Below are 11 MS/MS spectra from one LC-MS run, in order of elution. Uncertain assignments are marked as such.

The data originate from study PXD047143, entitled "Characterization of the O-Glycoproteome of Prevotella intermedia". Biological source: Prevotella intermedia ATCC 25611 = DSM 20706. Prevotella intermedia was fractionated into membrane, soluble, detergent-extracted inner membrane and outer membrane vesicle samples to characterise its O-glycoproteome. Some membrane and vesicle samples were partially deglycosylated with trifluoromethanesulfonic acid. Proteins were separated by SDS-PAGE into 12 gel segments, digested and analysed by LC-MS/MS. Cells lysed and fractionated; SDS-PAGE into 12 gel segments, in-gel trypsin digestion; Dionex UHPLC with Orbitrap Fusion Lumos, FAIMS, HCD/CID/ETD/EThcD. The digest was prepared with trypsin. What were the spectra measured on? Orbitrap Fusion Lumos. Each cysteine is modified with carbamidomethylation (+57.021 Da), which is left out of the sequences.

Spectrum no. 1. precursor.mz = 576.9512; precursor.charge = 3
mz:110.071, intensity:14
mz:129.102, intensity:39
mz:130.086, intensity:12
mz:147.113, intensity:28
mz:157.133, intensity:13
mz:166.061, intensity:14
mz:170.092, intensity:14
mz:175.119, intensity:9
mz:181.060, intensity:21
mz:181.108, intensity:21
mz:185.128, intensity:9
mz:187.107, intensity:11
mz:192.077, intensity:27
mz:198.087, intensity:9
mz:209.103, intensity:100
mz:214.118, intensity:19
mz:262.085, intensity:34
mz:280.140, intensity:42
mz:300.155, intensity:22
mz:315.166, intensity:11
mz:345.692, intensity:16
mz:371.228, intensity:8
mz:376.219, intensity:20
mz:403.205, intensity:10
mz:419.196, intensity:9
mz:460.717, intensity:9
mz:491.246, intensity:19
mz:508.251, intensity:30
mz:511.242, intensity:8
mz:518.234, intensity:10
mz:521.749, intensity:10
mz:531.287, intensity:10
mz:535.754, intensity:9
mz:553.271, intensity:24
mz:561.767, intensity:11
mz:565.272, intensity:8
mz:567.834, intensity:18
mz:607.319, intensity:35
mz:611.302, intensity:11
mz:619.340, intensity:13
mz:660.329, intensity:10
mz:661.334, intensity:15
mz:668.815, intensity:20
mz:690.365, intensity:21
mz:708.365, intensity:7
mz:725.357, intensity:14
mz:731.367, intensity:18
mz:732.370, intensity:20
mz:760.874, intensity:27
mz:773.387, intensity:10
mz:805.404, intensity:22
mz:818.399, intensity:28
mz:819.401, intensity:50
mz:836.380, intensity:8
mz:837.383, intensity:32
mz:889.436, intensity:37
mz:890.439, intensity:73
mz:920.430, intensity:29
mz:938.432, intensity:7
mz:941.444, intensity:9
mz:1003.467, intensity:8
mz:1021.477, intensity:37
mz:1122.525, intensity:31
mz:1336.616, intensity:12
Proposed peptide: AHAIDVTTDDAKDTQK 0.99
Calculated monoisotopic mass: 1727.8326 Da | Mass error: -0.5 ppm
Peaks accounted for:
H immonium	110.071
y1-H2O	129.102
y1-NH3	130.086
y1	147.113
AI-CO internal	157.133
a2	181.108
AI internal	185.128
b2	209.103
b3	280.140
AID internal	300.155
DAK internal	315.166
y6²⁺	345.692
y3	376.219
y7²⁺	403.205
y8²⁺	460.717
y4	491.246
b5	508.251
y9²⁺	511.242
y15³⁺	553.271
y10²⁺	561.767
b6	607.319
y11²⁺	611.302
y5	619.340
y12²⁺	668.815
b7	708.365
y13²⁺	725.357
y14²⁺	760.874
y7	805.404
y8	920.430
y9-H2O	1003.467
y9	1021.477
y10	1122.525
y12	1336.616
Probably mixed in: NM[Oxidation]ASAEENLR (2+, m/z 575.76): y1 175.119, b2 262.085, y4 531.287, y5 660.329, y6 731.367, y7 818.399, y8 889.436

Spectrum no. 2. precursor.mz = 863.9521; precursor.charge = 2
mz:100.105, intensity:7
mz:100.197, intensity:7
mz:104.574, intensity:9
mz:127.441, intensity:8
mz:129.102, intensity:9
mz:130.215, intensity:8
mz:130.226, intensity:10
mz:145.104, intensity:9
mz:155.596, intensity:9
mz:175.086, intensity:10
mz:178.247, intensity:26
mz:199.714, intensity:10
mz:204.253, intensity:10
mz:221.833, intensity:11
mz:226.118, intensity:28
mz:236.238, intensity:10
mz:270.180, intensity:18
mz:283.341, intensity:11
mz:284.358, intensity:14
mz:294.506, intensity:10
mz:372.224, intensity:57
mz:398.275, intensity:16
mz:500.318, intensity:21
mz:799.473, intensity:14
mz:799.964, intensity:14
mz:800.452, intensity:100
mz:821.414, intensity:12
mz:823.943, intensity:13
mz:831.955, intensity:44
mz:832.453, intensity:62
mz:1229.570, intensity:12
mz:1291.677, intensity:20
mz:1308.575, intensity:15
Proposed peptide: KGVILQAHM[Oxidation]DM[Oxidation]VPQK 0.60; else another sequence or form 0.40
Peaks accounted for:
y1-H2O	129.102
y3	372.224
b4	398.275
p-CH4SO²⁺	831.955
p-CH4SO²⁺+i	832.453
b12-CH4SO	1291.677

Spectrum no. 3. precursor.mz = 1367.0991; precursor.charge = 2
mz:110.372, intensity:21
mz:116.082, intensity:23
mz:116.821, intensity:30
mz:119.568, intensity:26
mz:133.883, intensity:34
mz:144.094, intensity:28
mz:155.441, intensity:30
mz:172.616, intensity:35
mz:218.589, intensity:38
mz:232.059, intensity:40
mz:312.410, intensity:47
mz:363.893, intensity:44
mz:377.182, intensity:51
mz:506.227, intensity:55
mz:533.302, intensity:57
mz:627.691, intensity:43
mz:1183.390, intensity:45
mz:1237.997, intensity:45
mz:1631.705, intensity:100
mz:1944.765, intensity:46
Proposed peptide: NVYEYYGVNPEAENEQEGDGSNKK 0.60; else another sequence or form 0.40
Peaks accounted for:
b3	377.182
b4	506.227
y5	533.302
y15	1631.705

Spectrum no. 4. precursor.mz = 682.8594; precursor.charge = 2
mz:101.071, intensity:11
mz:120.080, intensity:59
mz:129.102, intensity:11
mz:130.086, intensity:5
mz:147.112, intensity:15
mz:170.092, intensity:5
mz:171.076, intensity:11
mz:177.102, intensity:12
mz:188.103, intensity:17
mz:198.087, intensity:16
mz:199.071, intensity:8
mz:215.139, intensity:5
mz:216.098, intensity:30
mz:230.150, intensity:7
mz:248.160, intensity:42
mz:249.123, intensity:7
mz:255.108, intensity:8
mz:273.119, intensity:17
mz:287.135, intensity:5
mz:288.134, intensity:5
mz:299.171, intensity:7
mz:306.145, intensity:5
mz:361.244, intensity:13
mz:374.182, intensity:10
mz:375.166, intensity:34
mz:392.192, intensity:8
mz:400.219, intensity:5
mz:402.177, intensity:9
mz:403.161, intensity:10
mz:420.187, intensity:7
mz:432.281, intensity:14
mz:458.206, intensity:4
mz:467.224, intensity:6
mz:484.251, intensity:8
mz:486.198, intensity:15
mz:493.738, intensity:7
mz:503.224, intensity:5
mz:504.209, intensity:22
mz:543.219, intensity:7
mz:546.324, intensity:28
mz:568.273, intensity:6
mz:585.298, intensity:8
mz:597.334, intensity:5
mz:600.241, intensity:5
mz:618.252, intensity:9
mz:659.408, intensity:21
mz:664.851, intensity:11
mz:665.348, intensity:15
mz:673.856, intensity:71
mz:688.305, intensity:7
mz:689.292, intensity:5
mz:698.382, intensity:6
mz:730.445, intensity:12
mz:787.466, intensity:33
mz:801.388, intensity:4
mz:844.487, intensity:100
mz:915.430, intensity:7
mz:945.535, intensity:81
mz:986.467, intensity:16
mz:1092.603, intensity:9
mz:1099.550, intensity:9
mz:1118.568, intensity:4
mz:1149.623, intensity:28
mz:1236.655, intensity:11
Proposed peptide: QSGFTGGAINAITK 0.99
Calculated monoisotopic mass: 1363.7096 Da | Mass error: -3.9 ppm
Peaks accounted for:
a1	101.071
F immonium	120.080
y1-H2O	129.102
y1-NH3	130.086
y1	147.112
a2	188.103
b2-H2O	198.087
b2-NH3	199.071
IT internal	215.139
b2	216.098
y2-H2O	230.150
y2	248.160
FT internal	249.123
b3-H2O	255.108
b3	273.119
TGGA internal	287.135
GFT-H2O internal	288.134
AIN internal	299.171
GFT internal	306.145
y3	361.244
a4	392.192
NAIT internal	400.219
b4-H2O	402.177
b4-NH3	403.161
b4	420.187
y4	432.281
b5-H2O	503.224
b5-NH3	504.209
y5	546.324
b7-NH3	618.252
y6	659.408
p-H2O²⁺	673.856
b8-H2O	688.305
b8-NH3	689.292
y7	730.445
y8	787.466
b9-H2O	801.388
y9	844.487
b10-H2O	915.430
y10	945.535
b11-H2O	986.467
y11	1092.603
b12-H2O	1099.550
y12	1149.623
y13	1236.655

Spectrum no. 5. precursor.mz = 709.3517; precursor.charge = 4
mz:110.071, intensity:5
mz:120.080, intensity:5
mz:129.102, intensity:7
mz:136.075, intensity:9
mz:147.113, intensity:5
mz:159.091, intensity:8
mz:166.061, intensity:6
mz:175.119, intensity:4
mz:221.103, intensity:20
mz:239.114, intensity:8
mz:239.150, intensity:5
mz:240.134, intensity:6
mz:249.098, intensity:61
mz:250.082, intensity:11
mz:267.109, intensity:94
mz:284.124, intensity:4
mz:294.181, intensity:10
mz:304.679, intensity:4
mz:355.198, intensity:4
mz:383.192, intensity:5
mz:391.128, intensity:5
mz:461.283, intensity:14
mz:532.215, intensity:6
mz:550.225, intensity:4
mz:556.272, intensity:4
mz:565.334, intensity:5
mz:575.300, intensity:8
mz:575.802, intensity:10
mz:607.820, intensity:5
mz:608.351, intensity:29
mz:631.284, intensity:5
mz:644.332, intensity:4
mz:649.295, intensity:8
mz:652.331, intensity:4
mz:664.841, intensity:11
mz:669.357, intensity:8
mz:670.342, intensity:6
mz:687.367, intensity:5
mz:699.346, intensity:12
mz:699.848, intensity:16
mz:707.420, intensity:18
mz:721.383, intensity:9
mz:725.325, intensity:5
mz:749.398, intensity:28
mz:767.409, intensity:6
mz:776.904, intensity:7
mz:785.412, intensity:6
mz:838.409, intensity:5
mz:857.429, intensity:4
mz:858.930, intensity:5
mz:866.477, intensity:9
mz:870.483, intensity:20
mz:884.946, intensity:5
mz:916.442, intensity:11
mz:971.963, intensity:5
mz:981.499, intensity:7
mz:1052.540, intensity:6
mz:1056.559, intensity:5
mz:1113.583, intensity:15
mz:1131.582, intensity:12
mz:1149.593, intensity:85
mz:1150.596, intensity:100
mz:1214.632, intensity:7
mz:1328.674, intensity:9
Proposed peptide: QKSETISTQDM[Oxidation]QLNTGWYVFGTKR 0.99
Calculated monoisotopic mass: 2833.3705 Da | Mass error: +2.5 ppm
Peaks accounted for:
b2-H2O²⁺	120.080
Y immonium	136.075
W immonium	159.091
y1	175.119
b2-H2O	239.150
b2-NH3	240.134
y5²⁺	304.679
QDM[Oxidation] internal	391.128
y4	461.283
b5-H2O	556.272
y10²⁺	607.820
y5	608.351
y11²⁺	664.841
b6-H2O	669.357
b6-NH3	670.342
b6	687.367
y6	707.420
y12²⁺	721.383
y13-NH3²⁺	776.904
y13²⁺	785.412
b8-H2O	857.429
y14²⁺	858.930
y7	870.483
y15²⁺	916.442
y16-NH3²⁺	971.963
y8	1056.559
y9	1113.583
y10	1214.632
y11	1328.674

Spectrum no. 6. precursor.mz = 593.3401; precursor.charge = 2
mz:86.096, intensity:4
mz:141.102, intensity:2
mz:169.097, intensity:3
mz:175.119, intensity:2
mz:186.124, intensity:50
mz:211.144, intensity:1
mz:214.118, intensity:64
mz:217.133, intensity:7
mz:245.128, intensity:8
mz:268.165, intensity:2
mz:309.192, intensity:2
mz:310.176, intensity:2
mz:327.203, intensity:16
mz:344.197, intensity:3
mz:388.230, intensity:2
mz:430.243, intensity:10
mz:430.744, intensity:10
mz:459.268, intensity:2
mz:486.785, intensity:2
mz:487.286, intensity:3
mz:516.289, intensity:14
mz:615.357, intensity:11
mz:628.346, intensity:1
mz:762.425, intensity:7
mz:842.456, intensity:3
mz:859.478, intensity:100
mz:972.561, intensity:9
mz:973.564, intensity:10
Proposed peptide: KTPIIGVNMGR 0.25; else another sequence or form 0.75
Peaks accounted for:
L/I immonium	86.096
y1	175.119
b3-H2O	309.192
b3-NH3	310.176
b3	327.203
y8²⁺	430.243
y8²⁺+i	430.744
y8-NH3	842.456
y8	859.478

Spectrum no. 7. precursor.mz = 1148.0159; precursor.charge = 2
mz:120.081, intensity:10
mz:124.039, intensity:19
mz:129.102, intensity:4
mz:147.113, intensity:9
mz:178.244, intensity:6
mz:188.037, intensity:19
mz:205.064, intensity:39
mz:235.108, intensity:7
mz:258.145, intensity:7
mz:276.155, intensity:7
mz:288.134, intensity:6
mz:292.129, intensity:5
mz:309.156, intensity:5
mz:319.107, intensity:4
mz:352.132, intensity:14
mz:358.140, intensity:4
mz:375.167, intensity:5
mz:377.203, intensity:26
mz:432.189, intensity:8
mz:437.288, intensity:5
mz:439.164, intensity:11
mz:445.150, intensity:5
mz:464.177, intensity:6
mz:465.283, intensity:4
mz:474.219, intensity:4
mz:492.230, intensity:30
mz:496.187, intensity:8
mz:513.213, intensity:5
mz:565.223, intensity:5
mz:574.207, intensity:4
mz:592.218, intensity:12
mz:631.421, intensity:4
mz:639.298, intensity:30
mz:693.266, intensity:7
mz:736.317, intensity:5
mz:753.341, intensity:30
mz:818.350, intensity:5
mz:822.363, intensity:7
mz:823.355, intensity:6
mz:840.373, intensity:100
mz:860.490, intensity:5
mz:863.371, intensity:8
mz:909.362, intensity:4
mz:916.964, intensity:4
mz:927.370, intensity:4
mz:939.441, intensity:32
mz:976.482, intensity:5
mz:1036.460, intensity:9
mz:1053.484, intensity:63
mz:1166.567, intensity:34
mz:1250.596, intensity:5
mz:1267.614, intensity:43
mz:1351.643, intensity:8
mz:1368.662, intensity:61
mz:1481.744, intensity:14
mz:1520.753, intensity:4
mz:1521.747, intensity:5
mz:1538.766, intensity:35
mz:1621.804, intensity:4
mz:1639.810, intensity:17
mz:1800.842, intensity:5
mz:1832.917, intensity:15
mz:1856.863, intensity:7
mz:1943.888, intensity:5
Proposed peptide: GM[Oxidation]FSGCTGLTTLNVSNFDTEK 0.99
Calculated monoisotopic mass: 2294.0195 Da | Mass error: -1.0 ppm
Peaks accounted for:
F immonium	120.081
y1-H2O	129.102
y1	147.113
b2	205.064
FS internal	235.108
y2-H2O	258.145
y2	276.155
b3-CH4SO	288.134
FSG internal	292.129
GCT internal	319.107
b3	352.132
b4-CH4SO	375.167
y3	377.203
b5-CH4SO	432.189
b4	439.164
SNFD internal	464.177
y4-H2O	474.219
y4	492.230
b5	496.187
b6-CH4SO	592.218
y5	639.298
b7-CH4SO	693.266
y6-NH3	736.317
y6	753.341
y7-H2O	822.363
y7	840.373
b9-CH4SO	863.371
b9-H2O	909.362
b9	927.370
y8	939.441
y9-NH3	1036.460
y9	1053.484
y10	1166.567
y11-NH3	1250.596
y11	1267.614
y12-NH3	1351.643
y12	1368.662
y13	1481.744
y14-H2O	1520.753
y14-NH3	1521.747
y14	1538.766
y15-H2O	1621.804
y15	1639.810
y17	1856.863
y18	1943.888

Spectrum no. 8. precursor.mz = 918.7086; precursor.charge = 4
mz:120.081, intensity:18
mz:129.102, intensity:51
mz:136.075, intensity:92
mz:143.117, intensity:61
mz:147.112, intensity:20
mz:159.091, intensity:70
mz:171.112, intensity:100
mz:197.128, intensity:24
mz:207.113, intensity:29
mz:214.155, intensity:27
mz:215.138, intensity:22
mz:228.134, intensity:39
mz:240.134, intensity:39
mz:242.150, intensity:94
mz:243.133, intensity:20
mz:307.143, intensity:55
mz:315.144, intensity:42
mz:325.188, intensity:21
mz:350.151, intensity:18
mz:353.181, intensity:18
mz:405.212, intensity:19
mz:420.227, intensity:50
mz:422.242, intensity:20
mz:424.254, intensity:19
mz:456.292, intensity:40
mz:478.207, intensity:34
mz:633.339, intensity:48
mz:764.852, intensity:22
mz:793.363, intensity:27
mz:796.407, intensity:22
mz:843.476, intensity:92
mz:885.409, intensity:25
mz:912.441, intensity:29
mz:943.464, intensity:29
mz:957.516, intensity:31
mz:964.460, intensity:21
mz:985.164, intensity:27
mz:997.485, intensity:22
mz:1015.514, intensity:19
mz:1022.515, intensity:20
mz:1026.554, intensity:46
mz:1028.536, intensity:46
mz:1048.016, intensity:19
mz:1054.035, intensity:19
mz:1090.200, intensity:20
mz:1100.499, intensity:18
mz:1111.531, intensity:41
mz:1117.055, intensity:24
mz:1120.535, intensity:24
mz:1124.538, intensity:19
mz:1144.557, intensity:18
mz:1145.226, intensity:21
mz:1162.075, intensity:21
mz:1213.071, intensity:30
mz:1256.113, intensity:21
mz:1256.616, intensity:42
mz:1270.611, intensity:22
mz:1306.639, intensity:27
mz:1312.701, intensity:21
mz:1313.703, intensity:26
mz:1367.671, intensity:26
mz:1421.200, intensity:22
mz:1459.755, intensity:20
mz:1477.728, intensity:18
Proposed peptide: GLAYWQIEVTGPNHDLHSGHFGGAVANPINVLCK 0.90
Calculated monoisotopic mass: 3670.8103 Da | Mass error: -1.4 ppm
Peaks accounted for:
F immonium	120.081
y1-H2O	129.102
Y immonium	136.075
a2	143.117
y1	147.112
W immonium	159.091
b2	171.112
a3	214.155
IE-CO internal	215.138
IN internal	228.134
b3	242.150
IE internal	243.133
y2	307.143
WQ internal	315.144
NPI internal	325.188
YW internal	350.151
b4	405.212
y3	420.227
y7²⁺	422.242
PINV internal	424.254
YWQ internal	478.207
y5	633.339
y7	843.476
b8-H2O	943.464
y8	957.516
y28³⁺	985.164
b10-NH3	1144.557
y24²⁺	1256.113
y24²⁺+i	1256.616
y25²⁺	1306.639
y13	1312.701
y13+i	1313.703
y14	1459.755

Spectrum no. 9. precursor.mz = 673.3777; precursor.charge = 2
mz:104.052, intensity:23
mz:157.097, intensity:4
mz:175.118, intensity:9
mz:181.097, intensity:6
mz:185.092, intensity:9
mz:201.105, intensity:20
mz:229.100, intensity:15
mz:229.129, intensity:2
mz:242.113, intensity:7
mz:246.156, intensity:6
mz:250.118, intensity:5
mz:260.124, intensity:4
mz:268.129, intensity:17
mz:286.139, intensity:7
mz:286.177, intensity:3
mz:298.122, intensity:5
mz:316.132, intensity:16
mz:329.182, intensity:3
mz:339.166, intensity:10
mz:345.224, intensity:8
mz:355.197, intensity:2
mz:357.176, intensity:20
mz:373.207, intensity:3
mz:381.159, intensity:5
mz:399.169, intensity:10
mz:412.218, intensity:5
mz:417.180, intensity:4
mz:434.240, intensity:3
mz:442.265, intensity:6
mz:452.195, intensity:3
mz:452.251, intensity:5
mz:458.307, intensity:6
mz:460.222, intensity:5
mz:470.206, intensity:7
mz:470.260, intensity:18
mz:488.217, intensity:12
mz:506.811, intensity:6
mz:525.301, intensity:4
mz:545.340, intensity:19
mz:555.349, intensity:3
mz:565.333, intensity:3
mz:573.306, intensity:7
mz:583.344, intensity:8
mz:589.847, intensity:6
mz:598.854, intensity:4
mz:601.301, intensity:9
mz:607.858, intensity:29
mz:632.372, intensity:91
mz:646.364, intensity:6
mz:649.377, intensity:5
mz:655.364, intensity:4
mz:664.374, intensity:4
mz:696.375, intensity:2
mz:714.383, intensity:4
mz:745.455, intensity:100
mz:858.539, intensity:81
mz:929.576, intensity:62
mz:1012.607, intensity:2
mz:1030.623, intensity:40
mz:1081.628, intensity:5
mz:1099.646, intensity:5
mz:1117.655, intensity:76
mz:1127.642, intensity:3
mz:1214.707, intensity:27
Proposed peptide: MPSTALLSSIVAR 0.99
Calculated monoisotopic mass: 1344.7435 Da | Mass error: -2.0 ppm
Peaks accounted for:
M immonium	104.052
PS-CO internal	157.097
y1	175.118
PS internal	185.092
a2	201.105
b2	229.100
y2-NH3	229.129
STA-H2O internal	242.113
y2	246.156
STA internal	260.124
PST-H2O internal	268.129
PST internal	286.139
TAL internal	286.177
b3-H2O	298.122
b3	316.132
y3	345.224
PSTA internal	357.176
STAL internal	373.207
b4-H2O	399.169
b4	417.180
y4	458.307
a5	460.222
b5-H2O	470.206
PSTAL internal	470.260
b5	488.217
y10-H2O²⁺	506.811
y5	545.340
a6	573.306
PSTALL internal	583.344
y12-H2O²⁺	598.854
b6	601.301
y12²⁺	607.858
y6	632.372
p-H2O²⁺	664.374
b7-H2O	696.375
b7	714.383
y7	745.455
y8	858.539
y9	929.576
y10-H2O	1012.607
y10	1030.623
y11-H2O	1099.646
y11	1117.655
y12	1214.707

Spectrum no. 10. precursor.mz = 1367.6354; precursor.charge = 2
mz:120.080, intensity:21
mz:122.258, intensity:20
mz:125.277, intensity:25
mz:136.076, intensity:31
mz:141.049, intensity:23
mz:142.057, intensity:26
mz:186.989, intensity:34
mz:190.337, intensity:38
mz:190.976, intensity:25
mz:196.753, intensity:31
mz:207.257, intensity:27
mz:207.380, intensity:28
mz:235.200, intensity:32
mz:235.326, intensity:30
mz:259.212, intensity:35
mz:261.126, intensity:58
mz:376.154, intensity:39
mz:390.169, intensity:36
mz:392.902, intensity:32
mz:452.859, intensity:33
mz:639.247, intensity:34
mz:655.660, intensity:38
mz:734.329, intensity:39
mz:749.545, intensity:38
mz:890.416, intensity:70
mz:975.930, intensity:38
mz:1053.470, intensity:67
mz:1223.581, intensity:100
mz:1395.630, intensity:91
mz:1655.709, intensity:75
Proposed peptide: IM[Oxidation]EVYLNSIEMGDGIYGVQACAER 0.90
Calculated monoisotopic mass: 2733.2448 Da | Mass error: +4.2 ppm | Species: Prevotella intermedia
Peaks accounted for:
Y immonium	136.076
b2	261.126
M[Oxidation]EV internal	376.154
b3	390.169
y6	734.329
y8	890.416
y9	1053.470
y11	1223.581
y13	1395.630
y15	1655.709

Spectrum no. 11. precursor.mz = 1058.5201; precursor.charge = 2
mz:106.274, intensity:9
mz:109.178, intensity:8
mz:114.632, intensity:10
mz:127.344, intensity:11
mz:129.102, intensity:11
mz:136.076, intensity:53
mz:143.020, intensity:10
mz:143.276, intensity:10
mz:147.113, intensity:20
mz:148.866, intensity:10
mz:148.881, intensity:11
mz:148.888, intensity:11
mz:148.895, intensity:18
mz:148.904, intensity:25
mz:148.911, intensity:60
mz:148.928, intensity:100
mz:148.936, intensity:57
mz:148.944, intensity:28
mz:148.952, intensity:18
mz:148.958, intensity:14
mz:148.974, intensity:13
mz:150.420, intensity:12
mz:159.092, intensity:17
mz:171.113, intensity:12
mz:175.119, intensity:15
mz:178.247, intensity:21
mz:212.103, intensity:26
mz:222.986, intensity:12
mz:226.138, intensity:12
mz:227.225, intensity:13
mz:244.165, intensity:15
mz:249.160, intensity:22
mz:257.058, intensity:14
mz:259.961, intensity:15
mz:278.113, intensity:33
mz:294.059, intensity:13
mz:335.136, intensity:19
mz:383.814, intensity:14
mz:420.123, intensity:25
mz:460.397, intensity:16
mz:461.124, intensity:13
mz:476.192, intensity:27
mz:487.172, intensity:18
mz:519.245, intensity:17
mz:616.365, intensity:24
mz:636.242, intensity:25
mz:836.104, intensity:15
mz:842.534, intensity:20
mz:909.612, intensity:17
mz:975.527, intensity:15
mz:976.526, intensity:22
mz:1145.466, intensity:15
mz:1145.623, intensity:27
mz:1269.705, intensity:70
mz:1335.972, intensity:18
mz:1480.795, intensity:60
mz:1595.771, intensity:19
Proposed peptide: YNGWDPNPNSEILNLLEK 0.90
Calculated monoisotopic mass: 2115.0273 Da | Mass error: -0.8 ppm
Peaks accounted for:
y1-H2O	129.102
Y immonium	136.076
y1	147.113
W immonium	159.092
b2	278.113
b3	335.136
y5	616.365
b5	636.242
y7	842.534
b10	1145.466
y11	1269.705
y13	1480.795